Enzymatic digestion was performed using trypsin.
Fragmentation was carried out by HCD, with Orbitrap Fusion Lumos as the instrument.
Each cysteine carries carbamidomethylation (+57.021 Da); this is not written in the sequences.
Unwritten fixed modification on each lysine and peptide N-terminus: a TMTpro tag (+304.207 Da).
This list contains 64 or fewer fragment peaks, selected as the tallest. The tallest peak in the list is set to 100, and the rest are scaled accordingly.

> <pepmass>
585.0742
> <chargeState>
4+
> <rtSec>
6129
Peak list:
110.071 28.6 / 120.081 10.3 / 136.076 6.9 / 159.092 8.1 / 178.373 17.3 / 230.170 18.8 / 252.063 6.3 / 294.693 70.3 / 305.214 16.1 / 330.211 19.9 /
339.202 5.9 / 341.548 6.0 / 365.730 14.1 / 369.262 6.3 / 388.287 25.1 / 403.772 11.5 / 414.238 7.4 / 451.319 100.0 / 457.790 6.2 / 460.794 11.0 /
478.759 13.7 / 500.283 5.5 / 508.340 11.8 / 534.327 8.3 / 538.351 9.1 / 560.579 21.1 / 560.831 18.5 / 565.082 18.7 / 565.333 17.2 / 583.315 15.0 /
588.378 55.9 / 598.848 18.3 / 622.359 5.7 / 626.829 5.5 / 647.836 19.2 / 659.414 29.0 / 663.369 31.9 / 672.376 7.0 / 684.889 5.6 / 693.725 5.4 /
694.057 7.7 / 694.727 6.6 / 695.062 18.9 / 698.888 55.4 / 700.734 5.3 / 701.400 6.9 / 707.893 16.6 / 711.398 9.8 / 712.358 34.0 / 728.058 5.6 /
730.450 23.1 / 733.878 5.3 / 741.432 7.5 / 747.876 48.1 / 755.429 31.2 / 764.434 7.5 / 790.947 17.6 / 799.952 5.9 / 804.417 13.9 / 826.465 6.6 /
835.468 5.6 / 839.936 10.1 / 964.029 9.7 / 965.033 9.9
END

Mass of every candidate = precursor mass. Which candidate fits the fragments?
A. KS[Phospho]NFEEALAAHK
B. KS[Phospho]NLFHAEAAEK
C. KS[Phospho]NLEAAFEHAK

Selected: A, KS[Phospho]NFEEALAAHK.

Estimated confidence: secure
Ions assigned:
- 110.071: imm. H
- 120.081: imm. F
- 294.693: y2^2+
- 305.214: cleaved tag
- 330.211: y3^2+
- 365.730: y4^2+
- 369.262: b1^2+
- 403.772: b2-H3PO4^2+
- 451.319: y1
- 457.790: y6^2+
- 460.794: b3-H3PO4^2+
- 534.327: b4-H3PO4^2+
- 560.579: prec-H3PO4^4+
- 560.831: prec-H3PO4^4+ 13C
- 583.315: b4^2+
- 588.378: y2
- 598.848: b5-H3PO4^2+
- 647.836: b5^2+
- 659.414: y3
- 663.369: b6-H3PO4^2+
- 698.888: b7-H3PO4^2+
- 712.358: b6^2+
- 730.450: y4
- 747.876: b7^2+
- 755.429: b8-H3PO4^2+
- 790.947: b9-H3PO4^2+
- 804.417: b8^2+
- 826.465: b10-H3PO4^2+
- 839.936: b9^2+